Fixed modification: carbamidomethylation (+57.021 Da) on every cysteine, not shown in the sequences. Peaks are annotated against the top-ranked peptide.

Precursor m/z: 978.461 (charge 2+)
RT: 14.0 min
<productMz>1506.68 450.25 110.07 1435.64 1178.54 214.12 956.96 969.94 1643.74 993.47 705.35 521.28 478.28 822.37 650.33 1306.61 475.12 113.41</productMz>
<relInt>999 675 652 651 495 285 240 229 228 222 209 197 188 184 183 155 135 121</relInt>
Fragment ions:
immonium H: 110.07
b(2): 214.12
b(4): 450.25
b(5): 521.28
b(6): 650.33
y(7): 705.35
y(17)^2+: 822.37
precursor-NH3^2+: 969.94
y(11): 993.47
y(13): 1178.54
y(14): 1306.61
y(15): 1435.64
b(16): 1506.68
y(17): 1643.74
Peptide matches:
* (+43.01)-GLVHAEQGQGSGSPTGSSTR, 40%
* other, 60%

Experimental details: The sample originates from Mus musculus. Recorded for this sample: strain: NIH3T3; material: cell lysate; extract: biotinylated 20(S)-hydroxycholesterol probe pulldown. Proteins were cut into peptides with trypsin. Fragmentation was carried out by HCD.